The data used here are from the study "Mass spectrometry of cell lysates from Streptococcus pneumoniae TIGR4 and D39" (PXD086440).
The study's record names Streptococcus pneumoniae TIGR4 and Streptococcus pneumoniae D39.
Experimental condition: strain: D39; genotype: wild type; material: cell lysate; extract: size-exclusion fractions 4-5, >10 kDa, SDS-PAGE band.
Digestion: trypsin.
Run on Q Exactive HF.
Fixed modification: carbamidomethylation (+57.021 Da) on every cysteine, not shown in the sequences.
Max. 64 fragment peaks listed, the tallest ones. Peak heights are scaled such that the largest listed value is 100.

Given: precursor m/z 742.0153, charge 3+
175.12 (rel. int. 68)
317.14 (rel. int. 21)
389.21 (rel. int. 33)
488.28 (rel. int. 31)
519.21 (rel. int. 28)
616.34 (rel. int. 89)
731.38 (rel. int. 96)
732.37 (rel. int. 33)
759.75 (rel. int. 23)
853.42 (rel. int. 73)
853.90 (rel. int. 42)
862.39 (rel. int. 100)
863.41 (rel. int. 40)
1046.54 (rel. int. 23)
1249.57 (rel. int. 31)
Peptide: SDTNTPNRYEAIMDQVVDR
Posterior probability: 0.90
Modifications: none
Molecular formula: C91H146N28O35S
Matched intensity: 60%
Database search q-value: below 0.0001
Measured neutral mass: 2223.024 Da
Order taken from the database: S1-T5, P6-E10, A11-M13, V17-D18
Peak labels: 175.12 y1; 389.21 y3; 488.28 y4; 519.21 b5; 616.34 y5; 731.38 y6; 853.42 y14++; 1046.54 y9